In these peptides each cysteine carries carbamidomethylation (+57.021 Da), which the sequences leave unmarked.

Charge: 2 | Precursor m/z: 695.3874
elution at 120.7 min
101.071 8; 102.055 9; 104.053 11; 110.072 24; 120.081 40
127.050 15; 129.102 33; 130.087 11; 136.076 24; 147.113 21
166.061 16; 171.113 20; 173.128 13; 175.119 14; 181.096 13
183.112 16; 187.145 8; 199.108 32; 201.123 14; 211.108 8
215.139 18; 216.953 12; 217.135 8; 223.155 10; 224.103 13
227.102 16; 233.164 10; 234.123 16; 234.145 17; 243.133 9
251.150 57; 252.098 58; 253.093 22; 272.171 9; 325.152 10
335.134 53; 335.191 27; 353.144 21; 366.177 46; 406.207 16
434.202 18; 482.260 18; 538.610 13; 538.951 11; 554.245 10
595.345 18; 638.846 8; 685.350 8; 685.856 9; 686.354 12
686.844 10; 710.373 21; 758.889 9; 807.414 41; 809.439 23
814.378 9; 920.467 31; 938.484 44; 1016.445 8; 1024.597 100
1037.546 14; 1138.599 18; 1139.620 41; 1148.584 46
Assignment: LHDPQLMGIIPR
Chance of being right: 90%
Mods: none | Elemental formula: C62H104N18O16S | Calculated monoisotopic mass: 1388.7598 Da | Intensity explained: 27% | Backbone bonds with an ion: 5 of 11 | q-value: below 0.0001 | Order taken from the database: P4-I10
Peak annotations:
y9	1024.597
b2	251.150
b3	366.177
y10	1139.620
y6-NH3++	335.191
imm. H	110.072
y1	175.119
b6-H2O	686.354
imm. M	104.053
a2	223.155
y2	272.171
imm. Q	101.071
y11++	638.846

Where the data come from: The origin of the sample is Homo sapiens. The protease used was trypsin. Fragmentation by HCD; spectra measured on Q Exactive HF.